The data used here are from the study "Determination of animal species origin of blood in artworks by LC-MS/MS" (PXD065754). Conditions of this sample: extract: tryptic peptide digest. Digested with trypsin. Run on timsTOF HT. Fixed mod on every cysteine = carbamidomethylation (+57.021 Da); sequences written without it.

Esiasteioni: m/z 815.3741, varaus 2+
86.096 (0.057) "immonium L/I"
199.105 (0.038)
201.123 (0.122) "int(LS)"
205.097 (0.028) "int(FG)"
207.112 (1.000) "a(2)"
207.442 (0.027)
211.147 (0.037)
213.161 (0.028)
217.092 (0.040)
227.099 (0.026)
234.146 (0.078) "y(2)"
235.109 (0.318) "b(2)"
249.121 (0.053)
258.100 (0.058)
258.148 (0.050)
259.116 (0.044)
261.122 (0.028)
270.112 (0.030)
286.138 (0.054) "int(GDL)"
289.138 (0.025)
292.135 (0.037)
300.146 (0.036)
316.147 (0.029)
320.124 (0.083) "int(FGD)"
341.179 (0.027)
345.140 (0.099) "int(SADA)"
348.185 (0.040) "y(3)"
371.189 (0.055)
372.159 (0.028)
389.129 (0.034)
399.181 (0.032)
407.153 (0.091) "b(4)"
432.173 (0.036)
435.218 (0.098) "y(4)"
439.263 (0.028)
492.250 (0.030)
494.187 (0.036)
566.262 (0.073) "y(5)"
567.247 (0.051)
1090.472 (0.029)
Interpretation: SFGDLSSADAIMSNSK (confidence 85%) or something unlisted (confidence 15%)
Mods: none | Calculated monoisotopic mass: 1628.7352 Da | Mass error: -1.0 ppm | Cleavages seen: 6 of 15 | Measured neutral mass: 1628.734 Da | Order not shown by the fragments: S1-F2, G3-D4, L5-I11, S15-K16